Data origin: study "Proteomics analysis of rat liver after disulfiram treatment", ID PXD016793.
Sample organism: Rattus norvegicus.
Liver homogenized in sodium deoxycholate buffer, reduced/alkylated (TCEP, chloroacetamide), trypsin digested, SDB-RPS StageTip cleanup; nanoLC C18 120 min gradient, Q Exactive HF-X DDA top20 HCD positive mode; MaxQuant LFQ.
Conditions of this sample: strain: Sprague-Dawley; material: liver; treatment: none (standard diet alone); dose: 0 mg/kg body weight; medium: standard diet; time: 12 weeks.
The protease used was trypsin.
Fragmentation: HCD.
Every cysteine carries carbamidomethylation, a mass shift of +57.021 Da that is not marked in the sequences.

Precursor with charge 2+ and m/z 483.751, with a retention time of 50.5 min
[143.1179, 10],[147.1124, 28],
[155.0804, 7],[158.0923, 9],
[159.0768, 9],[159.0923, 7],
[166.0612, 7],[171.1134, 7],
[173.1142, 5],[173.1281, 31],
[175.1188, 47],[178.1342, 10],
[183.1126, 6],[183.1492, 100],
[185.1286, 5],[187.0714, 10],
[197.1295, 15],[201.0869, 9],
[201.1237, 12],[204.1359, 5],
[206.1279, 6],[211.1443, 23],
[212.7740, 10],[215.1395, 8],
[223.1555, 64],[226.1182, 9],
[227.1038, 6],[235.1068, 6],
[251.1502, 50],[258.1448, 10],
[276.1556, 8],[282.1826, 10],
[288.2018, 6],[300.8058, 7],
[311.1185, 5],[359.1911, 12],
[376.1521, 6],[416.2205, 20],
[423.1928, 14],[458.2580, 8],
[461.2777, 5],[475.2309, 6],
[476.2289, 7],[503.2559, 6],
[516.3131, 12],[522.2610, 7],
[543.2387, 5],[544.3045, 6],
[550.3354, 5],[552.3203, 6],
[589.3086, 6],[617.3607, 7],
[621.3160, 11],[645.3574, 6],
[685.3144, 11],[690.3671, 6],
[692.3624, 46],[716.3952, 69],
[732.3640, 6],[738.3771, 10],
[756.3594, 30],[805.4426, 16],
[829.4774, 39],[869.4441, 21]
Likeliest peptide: PIAYVM[Oxidation]EK
Certainty: confident, 99%
Monoisotopic mass: 965.4892 Da; Matched intensity: 37%; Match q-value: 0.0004; Protein: Fructose-1,6-bisphosphatase 1 (Fbp1, P19112); Organism: Rattus norvegicus; Residues the ladder does not order: none
Peak labels: y1 (147.1124), a2 (183.1492), b2 (211.1443), y2-H2O (258.1448), y2 (276.1556), b3 (282.1826), y3-CH4SO (359.1911), int VM[Oxidation]E (376.1521), y3 (423.1928), y4-CH4SO (458.2580), precursor-NH3++ (475.2309), y4 (522.2610), b5 (544.3045), y5 (685.3144), y6-CH4SO (692.3624), y6 (756.3594), y7-CH4SO (805.4426), y7 (869.4441)